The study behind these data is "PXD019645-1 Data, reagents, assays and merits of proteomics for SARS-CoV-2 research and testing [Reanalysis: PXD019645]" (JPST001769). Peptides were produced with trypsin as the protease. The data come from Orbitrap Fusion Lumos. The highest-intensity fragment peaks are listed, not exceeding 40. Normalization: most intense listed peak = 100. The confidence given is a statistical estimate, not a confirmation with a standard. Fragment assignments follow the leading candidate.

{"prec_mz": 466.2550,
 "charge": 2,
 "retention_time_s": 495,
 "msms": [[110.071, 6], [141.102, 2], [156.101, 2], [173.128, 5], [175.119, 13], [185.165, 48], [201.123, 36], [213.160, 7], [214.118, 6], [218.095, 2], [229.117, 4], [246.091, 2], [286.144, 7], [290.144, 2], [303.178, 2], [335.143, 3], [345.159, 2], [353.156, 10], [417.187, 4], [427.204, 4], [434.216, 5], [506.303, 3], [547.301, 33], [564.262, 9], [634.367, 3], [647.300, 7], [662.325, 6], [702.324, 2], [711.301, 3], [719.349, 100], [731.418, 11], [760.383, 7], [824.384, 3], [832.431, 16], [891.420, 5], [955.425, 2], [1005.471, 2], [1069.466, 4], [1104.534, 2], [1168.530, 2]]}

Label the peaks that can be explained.
175.119 is y1 +R, 303.178 is y2 +Q, 434.216 is y3 +M, 547.301 is y4 +L, 662.325 is y5 +D, 719.349 is y6 +G, 832.431 is y7 +I, 213.160 is b2 +VI, 417.187 is y3-NH3, 702.324 is y6-NH3, 185.165 is a2, 201.123 is int. DL-CO, 229.117 is int. DL

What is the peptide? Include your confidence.
  VIGDLMQR, probability 99%

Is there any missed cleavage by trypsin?
There are none.

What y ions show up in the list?
y1, y2, y3, y4, y5, y6 and y7.